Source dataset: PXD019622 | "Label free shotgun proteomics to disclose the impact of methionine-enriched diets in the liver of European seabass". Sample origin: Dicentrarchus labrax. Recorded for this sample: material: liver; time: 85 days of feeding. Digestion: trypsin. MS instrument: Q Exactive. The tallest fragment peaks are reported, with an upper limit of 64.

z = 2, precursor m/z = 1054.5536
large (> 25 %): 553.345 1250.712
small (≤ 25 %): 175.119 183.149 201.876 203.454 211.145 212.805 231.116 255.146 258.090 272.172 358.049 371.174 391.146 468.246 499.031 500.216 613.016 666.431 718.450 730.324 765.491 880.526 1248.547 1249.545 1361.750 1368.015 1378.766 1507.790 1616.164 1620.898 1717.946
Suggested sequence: MVC[Carbamidomethyl]PLEQPSSVDVLPALPR - 0.90
Formula: C92H154N24O28S2 | Calculated mass: 2107.0806 Da | Mass error: +5.7 ppm | Share of listed intensity explained: 79% | Cleavages seen: 11 of 18 | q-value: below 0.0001 | Observed mass: 2107.093 Da | Stretches of unproven order: M1-V2, L5-E6, P8-V11, P15-L17
Matched peaks:
  175.119 y1
  183.149 internal PL-CO
  211.145 internal PL
  231.116 b2
  255.146 y2-NH3
  258.090 internal C[Carbamidomethyl]P
  272.172 y2
  371.174 internal C[Carbamidomethyl]PL
  391.146 b3
  468.246 internal PLEQ
  500.216 internal C[Carbamidomethyl]PLE
  553.345 y5
  666.431 y6
  730.324 b6
  765.491 y7
  880.526 y8
  1250.712 y12
  1361.750 y13-NH3
  1378.766 y13
  1620.898 y15
  1717.946 y16